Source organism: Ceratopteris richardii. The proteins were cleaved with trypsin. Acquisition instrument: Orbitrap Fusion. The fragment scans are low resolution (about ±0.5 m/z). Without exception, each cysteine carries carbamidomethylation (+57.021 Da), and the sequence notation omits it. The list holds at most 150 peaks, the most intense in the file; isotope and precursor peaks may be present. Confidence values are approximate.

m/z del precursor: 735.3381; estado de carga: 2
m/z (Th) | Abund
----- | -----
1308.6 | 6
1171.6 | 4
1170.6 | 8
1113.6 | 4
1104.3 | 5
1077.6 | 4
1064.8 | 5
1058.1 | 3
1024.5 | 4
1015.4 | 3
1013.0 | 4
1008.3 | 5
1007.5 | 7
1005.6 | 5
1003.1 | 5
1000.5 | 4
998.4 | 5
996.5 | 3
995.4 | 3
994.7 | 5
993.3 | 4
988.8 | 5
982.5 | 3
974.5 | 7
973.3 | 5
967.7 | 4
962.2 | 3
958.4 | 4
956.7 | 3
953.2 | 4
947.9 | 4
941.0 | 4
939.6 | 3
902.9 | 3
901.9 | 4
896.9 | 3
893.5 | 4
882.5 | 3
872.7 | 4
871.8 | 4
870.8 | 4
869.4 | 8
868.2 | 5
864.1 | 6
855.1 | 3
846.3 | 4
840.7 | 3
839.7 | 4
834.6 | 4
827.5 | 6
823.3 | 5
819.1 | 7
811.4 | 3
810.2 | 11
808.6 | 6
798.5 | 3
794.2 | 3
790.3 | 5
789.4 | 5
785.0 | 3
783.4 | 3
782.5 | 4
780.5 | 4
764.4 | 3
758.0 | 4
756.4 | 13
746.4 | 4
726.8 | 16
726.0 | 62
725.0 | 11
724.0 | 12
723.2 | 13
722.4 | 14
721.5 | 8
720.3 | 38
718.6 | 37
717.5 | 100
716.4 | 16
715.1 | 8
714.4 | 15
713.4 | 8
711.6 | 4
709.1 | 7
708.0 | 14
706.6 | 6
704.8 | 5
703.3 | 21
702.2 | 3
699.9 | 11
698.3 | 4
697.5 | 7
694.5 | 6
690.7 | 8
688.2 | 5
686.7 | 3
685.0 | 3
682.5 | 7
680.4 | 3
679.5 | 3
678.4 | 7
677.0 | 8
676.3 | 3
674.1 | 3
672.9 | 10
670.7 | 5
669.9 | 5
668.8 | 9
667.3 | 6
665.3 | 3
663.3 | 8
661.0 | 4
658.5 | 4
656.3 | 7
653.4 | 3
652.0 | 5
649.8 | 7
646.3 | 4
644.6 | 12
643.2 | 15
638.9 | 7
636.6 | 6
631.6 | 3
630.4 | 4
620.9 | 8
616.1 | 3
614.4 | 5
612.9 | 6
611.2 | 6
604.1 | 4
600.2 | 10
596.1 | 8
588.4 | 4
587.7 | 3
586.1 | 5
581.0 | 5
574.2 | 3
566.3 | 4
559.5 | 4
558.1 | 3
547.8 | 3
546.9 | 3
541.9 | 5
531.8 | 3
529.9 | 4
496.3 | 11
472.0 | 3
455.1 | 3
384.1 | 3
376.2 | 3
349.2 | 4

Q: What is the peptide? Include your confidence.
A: NGQGDELLFM(ox)SSR
Probability correct: 0.99

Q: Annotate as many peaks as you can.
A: 349.2 (y3) | 496.3 (y4) | 643.2 (y5) | 714.4 (b7) | 726.0 (precursor-H2O++) | 756.4 (y6) | 869.4 (y7) | 974.5 (b9) | 1113.6 (y9) | 1170.6 (y10) | 1171.6 (y10 isotope)

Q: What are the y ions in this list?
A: y3, y4, y5, y6, y7, y9 and y10.

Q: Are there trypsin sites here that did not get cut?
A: Missed sites: 0.